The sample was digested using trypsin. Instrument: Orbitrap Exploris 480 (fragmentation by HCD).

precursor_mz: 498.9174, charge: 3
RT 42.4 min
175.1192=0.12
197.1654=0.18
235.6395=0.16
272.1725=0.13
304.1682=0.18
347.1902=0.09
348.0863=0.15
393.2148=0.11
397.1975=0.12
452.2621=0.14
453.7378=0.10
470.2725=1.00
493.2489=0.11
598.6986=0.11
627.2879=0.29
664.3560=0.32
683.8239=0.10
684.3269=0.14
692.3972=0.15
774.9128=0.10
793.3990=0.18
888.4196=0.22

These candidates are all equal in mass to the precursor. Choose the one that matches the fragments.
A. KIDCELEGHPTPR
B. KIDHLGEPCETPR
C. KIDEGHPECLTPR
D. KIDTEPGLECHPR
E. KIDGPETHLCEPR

A, namely KIDCELEGHPTPR.

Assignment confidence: very strong, 99%
Explained peaks: 470.2725 is y(4)+, 664.3560 is y(6)+, 627.2879 is y(11)++, 888.4196 is b(8)+, 793.3990 is y(7)+, 304.1682 is y(5)++, 235.6395 is y(4)++, 348.0863 is DCE internal, 452.2621 is y(4)-H2O+, 684.3269 is b(6)-H2O+, 272.1725 is y(2)+, 175.1192 is y(1)+, 397.1975 is y(7)++, 493.2489 is p-NH3+++, 683.8239 is y(12)++, 453.7378 is y(8)++